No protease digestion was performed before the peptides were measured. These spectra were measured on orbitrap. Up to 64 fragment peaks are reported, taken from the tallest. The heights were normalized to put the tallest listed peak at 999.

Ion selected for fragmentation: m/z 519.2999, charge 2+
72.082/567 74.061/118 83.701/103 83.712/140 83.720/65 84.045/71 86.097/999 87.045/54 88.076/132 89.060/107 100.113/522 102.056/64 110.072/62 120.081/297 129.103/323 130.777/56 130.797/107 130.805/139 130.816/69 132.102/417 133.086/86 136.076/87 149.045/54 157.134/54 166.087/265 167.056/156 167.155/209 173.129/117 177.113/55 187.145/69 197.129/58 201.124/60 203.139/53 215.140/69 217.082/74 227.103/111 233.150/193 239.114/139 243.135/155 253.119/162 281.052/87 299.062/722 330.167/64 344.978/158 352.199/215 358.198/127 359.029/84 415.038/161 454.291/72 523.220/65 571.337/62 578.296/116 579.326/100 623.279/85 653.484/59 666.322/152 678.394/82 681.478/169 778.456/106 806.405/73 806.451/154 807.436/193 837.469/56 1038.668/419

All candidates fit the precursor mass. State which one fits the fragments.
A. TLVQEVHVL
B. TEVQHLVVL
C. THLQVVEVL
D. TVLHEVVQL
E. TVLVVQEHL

Option C.

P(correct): 90%
Assignments:
132.10 y1+
239.11 b2+
352.20 b3+
579.33 b5+
678.39 b6+
807.44 b7+
74.06 a1+
72.08 immonium V
84.05 immonium E-H2O
86.10 immonium L/I
102.06 immonium E
110.07 immonium H